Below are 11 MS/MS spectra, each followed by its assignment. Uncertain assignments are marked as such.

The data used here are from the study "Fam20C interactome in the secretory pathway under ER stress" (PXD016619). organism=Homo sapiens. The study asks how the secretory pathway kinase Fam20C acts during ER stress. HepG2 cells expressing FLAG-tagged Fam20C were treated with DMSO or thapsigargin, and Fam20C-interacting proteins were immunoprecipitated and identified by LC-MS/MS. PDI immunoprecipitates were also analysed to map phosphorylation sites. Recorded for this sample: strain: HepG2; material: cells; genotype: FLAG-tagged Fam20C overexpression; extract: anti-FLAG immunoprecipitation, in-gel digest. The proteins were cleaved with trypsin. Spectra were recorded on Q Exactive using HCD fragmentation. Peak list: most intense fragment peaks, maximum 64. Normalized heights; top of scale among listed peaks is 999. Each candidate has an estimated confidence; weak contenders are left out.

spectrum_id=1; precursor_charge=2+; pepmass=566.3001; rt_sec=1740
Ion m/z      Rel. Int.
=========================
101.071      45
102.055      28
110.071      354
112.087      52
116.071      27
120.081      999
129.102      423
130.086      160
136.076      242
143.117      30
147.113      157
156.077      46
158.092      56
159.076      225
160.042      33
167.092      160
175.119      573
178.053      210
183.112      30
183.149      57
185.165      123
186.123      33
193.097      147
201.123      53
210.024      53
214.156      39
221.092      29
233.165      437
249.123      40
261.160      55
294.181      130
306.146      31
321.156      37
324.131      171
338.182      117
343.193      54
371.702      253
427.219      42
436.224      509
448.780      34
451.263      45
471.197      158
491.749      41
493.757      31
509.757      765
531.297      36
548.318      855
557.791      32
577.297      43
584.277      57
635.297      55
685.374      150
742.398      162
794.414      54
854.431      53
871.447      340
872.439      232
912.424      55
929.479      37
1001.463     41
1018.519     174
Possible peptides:
1. LFEH[Carbamidomethyl]PLYR (0.65)
2. LFE[Carbamidomethyl]HPLYR (0.10)
Neutral mass: 1130.586 Da
Annotated peaks (first sequence):
Imm-E	102.055
Imm-H	110.071
Imm-R-NH3	112.087
Imm-F	120.081
Imm-Y	136.076
y1-NH3+	158.092
y1+	175.119
a2+	233.165
b2+	261.160
y2-NH3+	321.156
internal EH[Carbamidomethyl]	324.131
y2+	338.182
y5++	371.702
y6-H2O++	427.219
y6++	436.224
y3+	451.263
internal FEH[Carbamidomethyl]	471.197
y7++	509.757
y4-NH3+	531.297
y4+	548.318
precursor-NH3++	557.791
b4+	584.277
y5+	742.398
b6+	794.414
y6+	871.447
y7+	1018.519

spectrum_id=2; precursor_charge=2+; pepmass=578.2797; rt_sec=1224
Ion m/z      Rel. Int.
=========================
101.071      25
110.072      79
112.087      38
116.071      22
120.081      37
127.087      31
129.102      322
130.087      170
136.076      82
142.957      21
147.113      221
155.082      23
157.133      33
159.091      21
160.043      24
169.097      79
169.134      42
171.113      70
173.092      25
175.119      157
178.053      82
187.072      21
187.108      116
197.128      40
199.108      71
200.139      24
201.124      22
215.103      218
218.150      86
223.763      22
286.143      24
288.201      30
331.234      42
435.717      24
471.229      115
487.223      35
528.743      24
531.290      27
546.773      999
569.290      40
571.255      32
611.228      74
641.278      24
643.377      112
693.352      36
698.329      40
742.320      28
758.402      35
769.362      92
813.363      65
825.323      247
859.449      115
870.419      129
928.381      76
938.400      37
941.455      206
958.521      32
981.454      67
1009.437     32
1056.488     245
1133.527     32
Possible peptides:
1. VDATAETDLAK + a sodium ion in place of a proton (+21.982 Da) (site open) (0.90)
Source protein: Protein disulfide-isomerase A4 (PDIA4, P13667); Neutral mass: 1154.545 Da
Annotated peaks:
y1-H2O+	129.102
y1-NH3+	130.087
y1+	147.113
a2+	187.108
y2-H2O+	200.139
y2-NH3+	201.124
b2+	215.103
y2+	218.150
b3+	286.143
y3+	331.234
y8++	435.717
y9++	471.229
y10++	528.743
y5+	569.290
y6+	698.329
y7+	769.362
b8+	825.323
y8+	870.419
b9+	938.400
y9+	941.455
a10+	981.454
b10+	1009.437
y10+	1056.488

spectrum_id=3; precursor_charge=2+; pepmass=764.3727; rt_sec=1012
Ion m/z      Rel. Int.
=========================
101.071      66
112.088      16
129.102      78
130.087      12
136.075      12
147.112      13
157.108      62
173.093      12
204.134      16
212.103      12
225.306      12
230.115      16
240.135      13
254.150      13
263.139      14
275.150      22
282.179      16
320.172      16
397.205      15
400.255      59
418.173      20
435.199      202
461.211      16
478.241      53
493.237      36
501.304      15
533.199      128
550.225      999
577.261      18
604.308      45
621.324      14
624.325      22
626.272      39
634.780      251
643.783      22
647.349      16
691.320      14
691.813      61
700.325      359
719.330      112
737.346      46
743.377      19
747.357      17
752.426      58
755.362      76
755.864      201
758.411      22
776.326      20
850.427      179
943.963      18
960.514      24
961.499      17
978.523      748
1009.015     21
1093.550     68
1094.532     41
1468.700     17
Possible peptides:
1. RYDDPEVQKDIK + a sodium ion in place of a proton (+21.982 Da) (site open) (0.90)
Source protein: Stress-70 protein, mitochondrial (HSPA9, P38646); Neutral mass: 1526.731 Da
Annotated peaks:
Imm-Q	101.071
Imm-R-NH3	112.088
y1-H2O+	129.102
y1-NH3+	130.087
Imm-Y	136.075
y1+	147.112
b2+	320.172
y3+	397.205
b3-NH3+	418.173
b3+	435.199
internal VQKD[Cation:Na]	493.237
b4-NH3+	533.199
b4+	550.225
b10-NH3++	626.272
b10++	634.780
b11++	691.320
internal PEVQKD[Cation:Na]	719.330
y6+	752.426
precursor-H2O++	755.362
precursor-NH3++	755.864
b6+	776.326
y8-H2O+	960.514
y8-NH3+	961.499
y8+	978.523
y9+	1093.550

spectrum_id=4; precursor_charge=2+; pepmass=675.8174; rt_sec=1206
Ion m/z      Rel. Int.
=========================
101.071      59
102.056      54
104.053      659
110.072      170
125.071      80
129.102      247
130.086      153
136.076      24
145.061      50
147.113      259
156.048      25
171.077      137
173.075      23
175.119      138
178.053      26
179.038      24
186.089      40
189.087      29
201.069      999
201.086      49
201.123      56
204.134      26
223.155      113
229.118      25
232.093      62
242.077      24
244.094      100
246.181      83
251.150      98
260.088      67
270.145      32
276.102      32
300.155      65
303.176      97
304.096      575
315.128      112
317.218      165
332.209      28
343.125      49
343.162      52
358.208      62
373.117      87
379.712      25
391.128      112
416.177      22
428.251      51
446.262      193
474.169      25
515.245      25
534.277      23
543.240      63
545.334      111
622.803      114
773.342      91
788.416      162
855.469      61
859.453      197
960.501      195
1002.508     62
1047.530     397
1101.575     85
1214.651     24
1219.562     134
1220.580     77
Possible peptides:
1. MD[Carbamidomethyl]STANEVEAVK (0.35)
2. [Carbamidomethyl]-MDSTANEVEAVK (0.05)
Neutral mass: 1349.620 Da
Annotated peaks (first sequence):
Imm-E	102.056
Imm-M	104.053
y1-H2O+	129.102
y1-NH3+	130.086
y1+	147.113
internal ST-H2O	171.077
internal AN	186.089
internal ST	189.087
internal EA	201.086
internal EV-CO	201.123
internal EV	229.118
internal D[Carbamidomethyl]S-CO	232.093
internal D[Carbamidomethyl]S-H2O	242.077
internal NE	244.094
y2+	246.181
internal D[Carbamidomethyl]S	260.088
a2+	276.102
internal VEA	300.155
b2+	304.096
internal ANE	315.128
y3+	317.218
internal NEV	343.162
b3-H2O+	373.117
b3+	391.128
internal TANE	416.177
y4-H2O+	428.251
y4+	446.262
b4-H2O+	474.169
y5+	545.334
y7+	788.416
y8+	859.453
y9+	960.501
y10+	1047.530

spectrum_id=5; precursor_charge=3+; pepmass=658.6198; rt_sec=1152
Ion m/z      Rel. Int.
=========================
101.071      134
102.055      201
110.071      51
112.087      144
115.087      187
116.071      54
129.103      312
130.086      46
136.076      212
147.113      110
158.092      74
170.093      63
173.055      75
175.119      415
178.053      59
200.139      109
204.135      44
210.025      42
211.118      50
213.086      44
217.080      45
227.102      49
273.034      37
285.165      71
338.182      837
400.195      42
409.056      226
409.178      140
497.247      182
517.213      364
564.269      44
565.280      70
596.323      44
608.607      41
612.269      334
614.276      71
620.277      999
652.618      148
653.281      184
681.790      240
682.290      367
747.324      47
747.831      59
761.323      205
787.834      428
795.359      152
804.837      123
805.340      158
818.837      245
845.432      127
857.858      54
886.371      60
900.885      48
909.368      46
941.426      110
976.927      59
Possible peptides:
1. DGARPDVTESESGSPEYR, carrying a sodium ion in place of a proton (+21.982 Da) at an undetermined site (0.90)
Neutral mass: 1972.838 Da
Annotated peaks:
Imm-E	102.055
Imm-R-NH3	112.087
Imm-Y	136.076
y1-NH3+	158.092
b2+	173.055
y1+	175.119
internal PD	213.086
internal ES	217.080
internal PE	227.102
internal GAR	285.165
y2+	338.182
b4+	400.195
b5+	497.247
y9++	517.213
y4+	564.269
b6+	612.269
y17+++	620.277
precursor-H2O+++	652.618
y12++	681.790
y12++ M+1	682.290
y14++	787.834
y7+	795.359
b16++	818.837
b9+	941.426

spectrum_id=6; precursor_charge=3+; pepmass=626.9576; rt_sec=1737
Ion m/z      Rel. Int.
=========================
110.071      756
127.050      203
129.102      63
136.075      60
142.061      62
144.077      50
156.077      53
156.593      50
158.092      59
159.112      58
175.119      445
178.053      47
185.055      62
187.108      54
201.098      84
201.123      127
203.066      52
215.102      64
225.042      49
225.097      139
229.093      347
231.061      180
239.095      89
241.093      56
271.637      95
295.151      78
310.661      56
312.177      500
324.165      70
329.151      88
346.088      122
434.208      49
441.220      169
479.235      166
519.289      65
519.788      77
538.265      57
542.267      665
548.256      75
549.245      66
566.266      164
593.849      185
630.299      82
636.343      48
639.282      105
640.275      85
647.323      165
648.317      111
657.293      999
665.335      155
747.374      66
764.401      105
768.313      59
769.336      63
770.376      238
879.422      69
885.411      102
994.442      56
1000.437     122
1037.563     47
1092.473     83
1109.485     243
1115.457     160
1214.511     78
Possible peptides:
1. [Carbamidomethyl]-NGLHSVVDDDLDTEHR (0.70)
Neutral mass: 1877.851 Da
Annotated peaks:
Imm-H	110.071
a1+	144.077
y2++	156.593
y1-NH3+	158.092
internal SV-CO	159.112
y1+	175.119
internal SV	187.108
a2+	201.098
internal DD-CO	203.066
internal VD	215.102
internal HS	225.097
b2+	229.093
internal DD	231.061
y4++	271.637
y2-NH3+	295.151
y2+	312.177
b3-H2O+	324.165
y5++	329.151
internal DDD	346.088
y3+	441.220
b4+	479.235
y4+	542.267
b5-H2O+	548.256
b5-NH3+	549.245
b5+	566.266
y5-H2O+	639.282
b6-H2O+	647.323
y5+	657.293
b6+	665.335
b7-NH3+	747.374
b7+	764.401
y6+	770.376
b8+	879.422
y7+	885.411
y8+	1000.437
b10+	1109.485
y9+	1115.457

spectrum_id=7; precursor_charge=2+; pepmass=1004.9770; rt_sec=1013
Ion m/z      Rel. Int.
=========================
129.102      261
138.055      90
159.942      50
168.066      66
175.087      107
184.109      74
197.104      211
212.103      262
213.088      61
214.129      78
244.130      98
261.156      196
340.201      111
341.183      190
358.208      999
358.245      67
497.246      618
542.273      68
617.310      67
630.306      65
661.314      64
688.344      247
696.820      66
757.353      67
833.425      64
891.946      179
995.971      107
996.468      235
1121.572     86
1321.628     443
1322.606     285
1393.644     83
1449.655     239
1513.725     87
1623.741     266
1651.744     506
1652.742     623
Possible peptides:
1. GRPGEPPAASSAAGDAGW[Oxidation]PNK (0.40)
Neutral mass: 2007.939 Da
Annotated peaks:
y1-H2O+	129.102
internal PN-CO	184.109
b2-NH3+	197.104
internal PN	212.103
b2+	214.129
y2-NH3+	244.130
y2+	261.156
y3-NH3+	341.183
y3+	358.208
b5+	497.246
y4-H2O+	542.273
y5+	617.310
b15++	661.314
y6+	688.344
b16++	696.820
b9+	833.425
precursor-H2O++	995.971
precursor-NH3++	996.468
b15+	1321.628
b17+	1449.655
y17-H2O+	1623.741
b18+	1651.744
b18+ M+1	1652.742

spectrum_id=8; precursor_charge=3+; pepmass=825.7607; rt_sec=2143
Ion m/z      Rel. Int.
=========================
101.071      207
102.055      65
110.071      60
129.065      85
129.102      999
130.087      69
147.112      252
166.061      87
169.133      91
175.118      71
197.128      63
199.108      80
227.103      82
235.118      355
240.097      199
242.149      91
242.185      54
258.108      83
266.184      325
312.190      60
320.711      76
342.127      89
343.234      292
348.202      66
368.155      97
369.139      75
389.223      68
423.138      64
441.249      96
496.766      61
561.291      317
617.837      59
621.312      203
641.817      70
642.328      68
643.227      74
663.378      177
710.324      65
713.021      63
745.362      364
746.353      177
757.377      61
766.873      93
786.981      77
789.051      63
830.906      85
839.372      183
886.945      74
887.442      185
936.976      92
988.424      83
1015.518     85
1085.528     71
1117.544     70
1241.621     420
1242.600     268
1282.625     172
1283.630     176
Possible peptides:
1. IKPH[Carbamidomethyl]LMSQELPEDWDKQPVK (0.25)
2. IKPHLM[Carbamidomethyl]SQELPEDWDKQPVK (0.15)
Neutral mass: 2474.260 Da
Annotated peaks (first sequence):
Imm-Q	101.071
Imm-E	102.055
Imm-H	110.071
y1-H2O+	129.102
y1-NH3+	130.087
y1+	147.112
b2+	242.185
internal PED	342.127
y3+	343.234
b6++	389.223
b8++	496.766
b9++	561.291
b10++	617.837
y10++	621.312
y17+++	713.021
y18+++	745.362
y8+	1015.518
y18++	1117.544
y10+	1241.621

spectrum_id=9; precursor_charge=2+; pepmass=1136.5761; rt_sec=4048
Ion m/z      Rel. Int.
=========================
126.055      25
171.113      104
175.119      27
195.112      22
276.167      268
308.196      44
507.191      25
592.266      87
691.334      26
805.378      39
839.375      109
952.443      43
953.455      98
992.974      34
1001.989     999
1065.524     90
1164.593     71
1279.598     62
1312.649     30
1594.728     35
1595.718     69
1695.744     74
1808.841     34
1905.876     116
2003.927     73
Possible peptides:
1. VAVPPLTEED[Carbamidomethyl]VLFNVNSDTR (0.30)
2. VAVPPLTE[Carbamidomethyl]EDVLFNVNSDTR (0.20)
3. VAVPPLTEE[Carbamidomethyl]DVLFNVNSDTR (0.20)
Neutral mass: 2271.138 Da
Annotated peaks (first sequence):
b2+	171.113
y1+	175.119
internal PP	195.112
y2+	276.167
internal PPL	308.196
y5+	592.266
y6+	691.334
y7+	805.378
y14-H2O++	839.375
y8+	952.443
y16++	953.455
y17-H2O++	992.974
y17++	1001.989
y9+	1065.524
y10+	1164.593
y13+	1594.728
y15+	1808.841

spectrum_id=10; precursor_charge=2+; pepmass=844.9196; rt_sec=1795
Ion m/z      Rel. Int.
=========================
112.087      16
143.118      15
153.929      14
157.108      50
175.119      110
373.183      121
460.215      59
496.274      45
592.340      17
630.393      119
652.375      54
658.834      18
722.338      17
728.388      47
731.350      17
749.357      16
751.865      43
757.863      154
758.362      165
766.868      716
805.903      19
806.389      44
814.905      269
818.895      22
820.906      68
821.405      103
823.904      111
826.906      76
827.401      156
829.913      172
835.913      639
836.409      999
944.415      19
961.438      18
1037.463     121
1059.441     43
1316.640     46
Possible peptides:
1. RSESPPGPGGDASLLAR with a sodium ion in place of a proton (+21.982 Da) (unlocalised) (0.40)
Neutral mass: 1687.825 Da
Annotated peaks:
Imm-R-NH3	112.087
y1-H2O+	157.108
y1+	175.119
b3+	373.183
b4+	460.215
y6+	630.393
y14++	658.834
b15++	722.338
b16-NH3++	749.357
b16++	757.863
y16-NH3++	758.362
y16++	766.868
precursor-H2O++	835.913
precursor-NH3++	836.409
b11+	1059.441

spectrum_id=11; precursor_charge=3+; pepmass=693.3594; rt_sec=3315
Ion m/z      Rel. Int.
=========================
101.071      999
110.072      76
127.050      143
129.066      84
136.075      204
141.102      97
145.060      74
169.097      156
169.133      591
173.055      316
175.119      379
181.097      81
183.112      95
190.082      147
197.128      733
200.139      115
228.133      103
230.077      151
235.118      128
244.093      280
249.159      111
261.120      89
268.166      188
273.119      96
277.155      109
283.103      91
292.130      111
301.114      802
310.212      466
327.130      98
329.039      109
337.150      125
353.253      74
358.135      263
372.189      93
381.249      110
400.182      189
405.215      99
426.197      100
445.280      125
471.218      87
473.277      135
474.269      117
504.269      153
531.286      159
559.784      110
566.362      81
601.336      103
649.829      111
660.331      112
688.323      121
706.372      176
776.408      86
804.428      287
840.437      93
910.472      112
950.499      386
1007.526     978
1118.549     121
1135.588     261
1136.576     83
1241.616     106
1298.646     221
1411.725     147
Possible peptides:
1. GDQVAPVLYQPHLE[Carbamidomethyl]ALDR (0.35)
2. GDQVAPVLYQPHLEALD[Carbamidomethyl]R (0.30)
Neutral mass: 2077.056 Da
Annotated peaks (first sequence):
Imm-Q	101.071
Imm-H	110.072
Imm-Y	136.075
internal AP-CO	141.102
a2+	145.060
internal AP	169.097
internal PV-CO	169.133
b2+	173.055
y1+	175.119
internal PV	197.128
internal QV-CO	200.139
internal QV	228.133
internal PH	235.118
internal DQ	244.093
internal LY-CO	249.159
internal VAP	268.166
a3+	273.119
internal LY	277.155
b3-H2O+	283.103
internal YQ	292.130
b3+	301.114
internal PVL	310.212
a4+	372.189
internal APVL	381.249
b4+	400.182
internal LYQ	405.215
b5+	471.218
internal PVLY	473.277
y4+	474.269
y8++	504.269
y9-NH3++	559.784
internal PVLYQ	601.336
y10++	649.829
y5+	660.331
y11++	706.372
y13++	804.428
y7+	910.472
y8+	1007.526
y9-NH3+	1118.549
y9+	1135.588
y10+	1298.646
y11+	1411.725